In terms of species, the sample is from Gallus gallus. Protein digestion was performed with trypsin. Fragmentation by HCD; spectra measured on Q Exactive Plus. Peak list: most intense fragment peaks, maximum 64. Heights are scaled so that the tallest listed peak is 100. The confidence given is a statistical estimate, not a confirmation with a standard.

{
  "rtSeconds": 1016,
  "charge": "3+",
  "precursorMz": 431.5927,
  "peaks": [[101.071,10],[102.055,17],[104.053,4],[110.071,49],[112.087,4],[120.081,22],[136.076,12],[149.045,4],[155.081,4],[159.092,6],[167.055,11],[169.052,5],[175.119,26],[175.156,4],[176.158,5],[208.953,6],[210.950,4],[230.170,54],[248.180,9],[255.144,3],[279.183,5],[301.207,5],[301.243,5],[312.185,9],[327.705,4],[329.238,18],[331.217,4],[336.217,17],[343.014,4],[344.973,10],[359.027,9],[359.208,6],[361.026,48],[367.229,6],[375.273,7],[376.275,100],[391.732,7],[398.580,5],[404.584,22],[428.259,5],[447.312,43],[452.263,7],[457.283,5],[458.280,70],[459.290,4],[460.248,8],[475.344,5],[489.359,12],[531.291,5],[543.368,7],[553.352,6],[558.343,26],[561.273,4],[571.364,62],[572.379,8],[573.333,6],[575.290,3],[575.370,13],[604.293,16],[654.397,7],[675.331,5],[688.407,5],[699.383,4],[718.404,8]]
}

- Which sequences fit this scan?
  (tmt)-VELM(ox)QAK(tmt)
Est. probability: 0.99

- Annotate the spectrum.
  376.28 = y1+ | 458.28 = b2+ | 571.36 = b3+ | 230.17 = whole tag | 447.31 = y2+ | 558.34 = y3-NH3+ | 329.24 = b1+ | 102.06 = imm(E) | 575.37 = y3+ | 101.07 = imm(Q) | 718.40 = b4+ | 543.37 = a3+ | 654.40 = b4-CH4SO+ | 553.35 = b3-H2O+ | 301.24 = a1+ | 104.05 = imm(M)

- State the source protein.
  Apolipoprotein A-I (APOA1, P08250), residues 157 to 163.

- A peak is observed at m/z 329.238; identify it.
  m/z 329.238 = b1+; the first residue (V), charge 1+.